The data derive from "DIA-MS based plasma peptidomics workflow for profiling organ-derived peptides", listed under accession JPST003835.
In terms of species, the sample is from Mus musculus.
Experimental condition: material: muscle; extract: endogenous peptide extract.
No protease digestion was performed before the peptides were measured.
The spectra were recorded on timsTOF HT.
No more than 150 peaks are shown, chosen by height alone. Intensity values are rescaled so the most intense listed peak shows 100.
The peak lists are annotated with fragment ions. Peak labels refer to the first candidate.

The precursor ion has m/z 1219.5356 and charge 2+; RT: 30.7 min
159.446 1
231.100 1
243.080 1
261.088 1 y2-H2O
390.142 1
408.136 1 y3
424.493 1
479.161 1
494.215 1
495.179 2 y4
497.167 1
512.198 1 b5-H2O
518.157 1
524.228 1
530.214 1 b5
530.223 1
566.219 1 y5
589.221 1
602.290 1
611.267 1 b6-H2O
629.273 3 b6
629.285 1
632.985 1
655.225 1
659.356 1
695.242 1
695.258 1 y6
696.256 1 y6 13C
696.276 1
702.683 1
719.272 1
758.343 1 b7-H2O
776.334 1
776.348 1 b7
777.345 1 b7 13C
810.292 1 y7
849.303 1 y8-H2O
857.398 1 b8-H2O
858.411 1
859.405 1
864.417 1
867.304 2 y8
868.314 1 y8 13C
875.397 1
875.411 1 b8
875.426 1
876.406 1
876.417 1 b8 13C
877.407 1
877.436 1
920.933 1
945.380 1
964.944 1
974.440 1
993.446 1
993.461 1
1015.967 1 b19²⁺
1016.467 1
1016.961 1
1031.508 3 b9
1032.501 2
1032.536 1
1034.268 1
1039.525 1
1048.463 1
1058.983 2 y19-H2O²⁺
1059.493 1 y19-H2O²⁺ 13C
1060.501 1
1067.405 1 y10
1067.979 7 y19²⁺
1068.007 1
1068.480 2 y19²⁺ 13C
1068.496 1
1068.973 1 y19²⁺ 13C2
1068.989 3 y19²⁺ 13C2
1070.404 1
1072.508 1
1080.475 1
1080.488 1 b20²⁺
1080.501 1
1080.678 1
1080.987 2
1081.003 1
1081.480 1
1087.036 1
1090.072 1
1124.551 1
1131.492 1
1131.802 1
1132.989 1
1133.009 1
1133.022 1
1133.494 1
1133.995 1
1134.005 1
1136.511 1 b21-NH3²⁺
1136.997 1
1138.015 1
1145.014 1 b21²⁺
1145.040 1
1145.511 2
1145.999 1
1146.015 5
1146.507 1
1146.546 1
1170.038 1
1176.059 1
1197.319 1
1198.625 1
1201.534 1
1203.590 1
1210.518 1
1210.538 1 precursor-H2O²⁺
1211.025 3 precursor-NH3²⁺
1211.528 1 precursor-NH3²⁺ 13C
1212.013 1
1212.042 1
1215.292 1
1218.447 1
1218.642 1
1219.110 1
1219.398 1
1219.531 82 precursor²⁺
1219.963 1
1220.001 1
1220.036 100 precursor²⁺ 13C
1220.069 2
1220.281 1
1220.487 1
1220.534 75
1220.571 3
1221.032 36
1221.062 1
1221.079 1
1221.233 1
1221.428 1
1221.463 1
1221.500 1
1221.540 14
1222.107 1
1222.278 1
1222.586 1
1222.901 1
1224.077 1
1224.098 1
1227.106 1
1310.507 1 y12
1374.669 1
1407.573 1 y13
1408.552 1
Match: SSEPEVFVRPQDSIGDEASEEM
Conf.: 0.99
Runners-up: none in contention
PTMs: none | Molecular formula: C101H156N26O42S | Theoretical neutral mass: 2437.0591 Da | Cleavages seen: 16 of 21 | Species: Mus musculus | Precursor neutral mass: 2437.057 Da | Order not shown by the fragments: S1-E3, P4-E5, Q11-D12, S13-I14